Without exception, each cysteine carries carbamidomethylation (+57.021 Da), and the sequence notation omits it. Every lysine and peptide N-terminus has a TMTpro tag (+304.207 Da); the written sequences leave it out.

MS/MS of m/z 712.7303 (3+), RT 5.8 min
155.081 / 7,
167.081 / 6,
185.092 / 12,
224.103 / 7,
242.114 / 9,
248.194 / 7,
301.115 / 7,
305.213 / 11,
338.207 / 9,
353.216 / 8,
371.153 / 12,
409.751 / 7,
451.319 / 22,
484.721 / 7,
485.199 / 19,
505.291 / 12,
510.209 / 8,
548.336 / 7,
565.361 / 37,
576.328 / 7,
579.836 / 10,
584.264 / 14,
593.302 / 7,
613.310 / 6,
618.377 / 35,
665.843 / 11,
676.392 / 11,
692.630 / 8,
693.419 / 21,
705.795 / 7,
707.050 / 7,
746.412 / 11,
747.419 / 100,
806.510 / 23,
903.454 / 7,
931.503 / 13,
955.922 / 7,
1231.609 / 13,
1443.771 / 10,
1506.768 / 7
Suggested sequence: EALEPSGENVIQNK, high, 99%
Chemical formula: C80[13C]14H156N20[15N]4O31
Calculated mass: 2135.1719 Da
Mass error: -1.3 ppm
Share of listed intensity explained: 74%
Precursor neutral mass: 2135.169 Da
Fragment assignments:
167.081,internal PS-H2O
185.092,internal PS
224.103,internal PSG-H2O
242.114,internal PSG
301.115,internal GEN
305.213,intact tag
371.153,internal EPSG
451.319,y1
485.199,internal PSGEN
505.291,b2
548.336,y2-NH3
565.361,y2
584.264,internal PSGENV
618.377,b3
676.392,y3-NH3
693.419,y3
707.050,precursor-NH3+++
747.419,b4
806.510,y4
931.503,b6
1231.609,b9
1443.771,b11

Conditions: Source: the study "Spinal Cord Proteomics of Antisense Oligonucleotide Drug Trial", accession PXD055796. Sample source (organism): Homo sapiens. Post-mortem spinal cord tissue from C9orf72 ALS patients treated with the antisense oligonucleotide BIIB078, untreated C9orf72 ALS cases and controls was profiled by global proteomics to assess target engagement and proteome changes. Samples were TMT-multiplexed in two batches, each fractionated offline by high-pH reversed-phase chromatography. Experimental condition: run type: fraction series; material: spinal cord tissue; extract: high-pH reversed-phase peptide fraction; fraction: 57. Digested with trypsin. MS/MS on Orbitrap Astral, fragmentation by HCD.